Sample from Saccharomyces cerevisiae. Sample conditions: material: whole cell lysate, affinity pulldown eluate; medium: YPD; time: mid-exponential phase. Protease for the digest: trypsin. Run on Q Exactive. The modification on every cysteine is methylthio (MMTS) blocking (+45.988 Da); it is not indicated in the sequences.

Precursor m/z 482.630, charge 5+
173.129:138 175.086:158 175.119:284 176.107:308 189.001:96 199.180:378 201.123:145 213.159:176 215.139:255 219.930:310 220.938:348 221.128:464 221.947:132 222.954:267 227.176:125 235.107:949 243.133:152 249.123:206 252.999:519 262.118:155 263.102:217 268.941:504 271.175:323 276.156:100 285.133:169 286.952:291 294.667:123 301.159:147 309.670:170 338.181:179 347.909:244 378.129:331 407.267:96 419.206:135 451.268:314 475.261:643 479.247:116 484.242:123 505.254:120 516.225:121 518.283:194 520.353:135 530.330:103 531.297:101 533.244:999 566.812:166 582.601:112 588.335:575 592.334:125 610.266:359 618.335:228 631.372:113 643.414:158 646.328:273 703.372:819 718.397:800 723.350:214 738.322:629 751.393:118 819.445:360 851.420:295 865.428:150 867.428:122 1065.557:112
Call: FRDNIETSEDHSLNYHIYR
How sure: 0.99
PTMs: none
Theoretical neutral mass: 2408.1145 Da
Cleavages seen: 10 of 18
Taxon: Saccharomyces cerevisiae
Residues the ladder does not order: F1-D3, E6-H11, S12-L13
Assigned peaks:
173.129 138 unassigned
175.086 158 unassigned
175.119 284 y1
176.107 308 unassigned
189.001 96 unassigned
199.180 378 unassigned
201.123 145 unassigned
213.159 176 unassigned
215.139 255 unassigned
219.930 310 unassigned
220.938 348 unassigned
221.128 464 unassigned
221.947 132 unassigned
222.954 267 unassigned
227.176 125 unassigned
235.107 949 unassigned
243.133 152 unassigned
249.123 206 unassigned
252.999 519 unassigned
262.118 155 unassigned
263.102 217 unassigned
268.941 504 unassigned
271.175 323 unassigned
276.156 100 unassigned
285.133 169 unassigned
286.952 291 unassigned
294.667 123 y4²⁺
301.159 147 unassigned
309.670 170 unassigned
338.181 179 y2
347.909 244 unassigned
378.129 331 unassigned
407.267 96 unassigned
419.206 135 b3
451.268 314 y3
475.261 643 unassigned
479.247 116 unassigned
484.242 123 unassigned
505.254 120 a4
516.225 121 b4-NH3
518.283 194 unassigned
520.353 135 unassigned
530.330 103 unassigned
531.297 101 unassigned
533.244 999 b4
566.812 166 unassigned
582.601 112 unassigned
588.335 575 y4
592.334 125 unassigned
610.266 359 unassigned
618.335 228 a5
631.372 113 unassigned
643.414 158 unassigned
646.328 273 b5
703.372 819 unassigned
718.397 800 unassigned
723.350 214 unassigned
738.322 629 unassigned
751.393 118 y5
819.445 360 unassigned
851.420 295 unassigned
865.428 150 y6
867.428 122 unassigned
1065.557 112 y8